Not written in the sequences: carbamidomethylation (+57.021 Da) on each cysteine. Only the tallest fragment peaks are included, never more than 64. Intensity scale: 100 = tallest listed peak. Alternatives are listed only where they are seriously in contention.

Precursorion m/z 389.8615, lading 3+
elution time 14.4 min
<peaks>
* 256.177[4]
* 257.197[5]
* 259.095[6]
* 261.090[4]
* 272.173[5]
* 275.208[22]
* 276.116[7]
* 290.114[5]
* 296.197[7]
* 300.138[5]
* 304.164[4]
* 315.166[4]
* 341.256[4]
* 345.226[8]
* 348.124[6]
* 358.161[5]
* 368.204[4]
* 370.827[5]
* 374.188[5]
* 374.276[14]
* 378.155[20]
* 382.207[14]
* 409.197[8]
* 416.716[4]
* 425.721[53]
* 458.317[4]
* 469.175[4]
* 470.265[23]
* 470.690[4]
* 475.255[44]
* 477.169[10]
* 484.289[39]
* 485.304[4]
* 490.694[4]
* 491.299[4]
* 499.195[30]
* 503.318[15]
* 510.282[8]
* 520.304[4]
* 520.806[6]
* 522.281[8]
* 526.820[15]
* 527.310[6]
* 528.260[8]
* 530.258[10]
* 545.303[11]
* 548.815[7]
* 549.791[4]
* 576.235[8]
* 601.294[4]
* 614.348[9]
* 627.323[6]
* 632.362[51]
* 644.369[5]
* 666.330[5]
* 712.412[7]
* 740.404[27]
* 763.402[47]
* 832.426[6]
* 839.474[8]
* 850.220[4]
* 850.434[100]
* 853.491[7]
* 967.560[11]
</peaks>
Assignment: SMVSMEEVKK (99%)
Elemental formula: C48H86N12O17S2
Calculated mass: 1166.5675 Da
Error: -4.2 ppm
Explained intensity: 52%
From protein: Membrane protein insertase YidC (yidC, Q1CVG1)
Organism: Myxococcus xanthus
Residues the ladder does not order: S1-M2
Peak identities:
275.208 y2
374.276 y3
503.318 y4
632.362 y5
763.402 y6
382.207 y6++
850.434 y7
425.721 y7++
475.255 y8++
257.197 y2-H2O
485.304 y4-H2O
614.348 y5-H2O
832.426 y7-H2O
416.716 y7-H2O++
300.138 b3-H2O
259.095 internal EE
261.090 internal ME
348.124 internal SME
358.161 internal EEV

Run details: In terms of species, the sample is from Myxococcus xanthus DK 1622. Sample conditions: strain: DK1622 background; material: cells. The proteins were cleaved with trypsin. Mass spectrometer: Orbitrap Exploris 480. Fragmentation method: HCD.